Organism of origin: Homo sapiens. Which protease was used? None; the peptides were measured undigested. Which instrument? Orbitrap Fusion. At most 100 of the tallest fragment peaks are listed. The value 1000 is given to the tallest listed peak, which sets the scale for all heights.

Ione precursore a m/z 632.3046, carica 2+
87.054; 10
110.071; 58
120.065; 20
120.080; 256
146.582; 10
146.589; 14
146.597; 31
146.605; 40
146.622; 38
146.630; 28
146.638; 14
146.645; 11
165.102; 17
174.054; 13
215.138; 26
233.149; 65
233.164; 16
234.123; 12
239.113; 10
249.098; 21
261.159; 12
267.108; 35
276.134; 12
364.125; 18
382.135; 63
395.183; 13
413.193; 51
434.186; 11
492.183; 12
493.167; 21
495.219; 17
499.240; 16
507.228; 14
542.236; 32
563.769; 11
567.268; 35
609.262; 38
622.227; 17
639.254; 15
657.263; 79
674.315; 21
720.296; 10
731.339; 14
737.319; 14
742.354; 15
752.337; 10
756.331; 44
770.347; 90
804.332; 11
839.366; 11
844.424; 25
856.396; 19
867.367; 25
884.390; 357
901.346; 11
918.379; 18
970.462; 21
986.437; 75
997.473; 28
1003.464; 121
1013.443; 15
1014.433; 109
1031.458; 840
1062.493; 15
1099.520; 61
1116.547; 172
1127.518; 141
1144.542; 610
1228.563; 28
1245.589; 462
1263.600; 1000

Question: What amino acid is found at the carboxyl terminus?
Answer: That is threonine (T).

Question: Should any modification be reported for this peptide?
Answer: No modification to report.

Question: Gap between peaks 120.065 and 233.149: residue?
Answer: The peaks are 113.084 apart, matching leucine or isoleucine (L/I) with residue mass 113.084.

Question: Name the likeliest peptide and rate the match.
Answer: FQHEDLNFLT [high, 99%]

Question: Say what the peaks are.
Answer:
Imm-N	87.054
Imm-H	110.071
y1	120.065
Imm-F	120.080
y2-H2O	215.138
y2	233.149
int(FL-CO)	233.164
int(HE-CO)	239.113
int(HE-H2O)	249.098
int(FL)	261.159
int(HE)	267.108
b2	276.134
int(HED-H2O)	364.125
int(HED)	382.135
b3-H2O	395.183
b3	413.193
b7-NH3++	434.186
int(HEDL)	495.219
b8-H2O++	507.228
b4	542.236
b9-H2O++	563.769
b5-H2O	639.254
b5	657.263
a6	742.354
b6-H2O	752.337
b6	770.347
a7	856.396
b7-NH3	867.367
b7	884.390
y8-H2O	970.462
a8	1003.464
b8-H2O	1013.443
b8-NH3	1014.433
b8	1031.458
a9	1116.547
b9-NH3	1127.518
b9	1144.542
p	1263.600

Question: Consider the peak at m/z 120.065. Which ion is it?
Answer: At m/z 120.065: y1, corresponding to the last residue (T), charge 1+.

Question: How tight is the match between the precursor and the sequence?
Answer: The calculated m/z comes out at 632.3039, for an error of +1.2 ppm.

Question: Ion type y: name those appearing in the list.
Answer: y1 and y2.